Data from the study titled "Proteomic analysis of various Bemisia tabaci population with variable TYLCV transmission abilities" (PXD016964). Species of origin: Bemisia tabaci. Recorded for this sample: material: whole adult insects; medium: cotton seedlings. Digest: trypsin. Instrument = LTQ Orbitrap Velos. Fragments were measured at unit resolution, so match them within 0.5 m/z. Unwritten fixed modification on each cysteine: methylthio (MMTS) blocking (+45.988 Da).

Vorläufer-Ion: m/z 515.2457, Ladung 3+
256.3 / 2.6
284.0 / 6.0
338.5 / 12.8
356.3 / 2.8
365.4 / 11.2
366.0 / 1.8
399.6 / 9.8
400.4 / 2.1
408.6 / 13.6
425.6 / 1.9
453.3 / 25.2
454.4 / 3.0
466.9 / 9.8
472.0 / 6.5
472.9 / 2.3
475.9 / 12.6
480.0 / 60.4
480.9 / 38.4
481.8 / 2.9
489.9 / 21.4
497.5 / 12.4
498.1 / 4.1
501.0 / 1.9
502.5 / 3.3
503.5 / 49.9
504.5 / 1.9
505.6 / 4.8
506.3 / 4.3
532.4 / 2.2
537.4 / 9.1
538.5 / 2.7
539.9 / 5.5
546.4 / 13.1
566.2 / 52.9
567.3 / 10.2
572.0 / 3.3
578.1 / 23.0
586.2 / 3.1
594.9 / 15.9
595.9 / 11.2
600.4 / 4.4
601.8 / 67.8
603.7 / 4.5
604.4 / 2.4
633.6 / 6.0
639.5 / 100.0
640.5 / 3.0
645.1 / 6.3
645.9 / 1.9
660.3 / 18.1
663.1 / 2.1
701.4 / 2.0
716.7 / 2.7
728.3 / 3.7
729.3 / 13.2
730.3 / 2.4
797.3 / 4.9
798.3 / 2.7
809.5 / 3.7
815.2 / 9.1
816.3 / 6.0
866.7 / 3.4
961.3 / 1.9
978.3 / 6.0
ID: VHTFDQSYLDYR [confident, 99%]
Modifications: none
Error: +3.2 ppm
Intensity explained: 26%
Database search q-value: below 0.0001
Taxon: Bemisia tabaci
Precursor neutral mass: 1542.715 Da
Order taken from the database: V1-D5, D10-R12
Fragment matches: 566.2 [y4]; 453.3 [y3]; 489.9 [b8(2+)]; 594.9 [b10-H2O(2+) or y9-H2O(2+)]; 408.6 [b7(2+) or y6(2+)]; 729.3 [y5]; 546.4 [b9(2+)]; 567.3 [y4+i]; 537.4 [b9-H2O(2+)]; 815.2 [b7]; 600.4 [b5]; 728.3 [b6]; 454.4 [y3+i]; 730.3 [y5+i]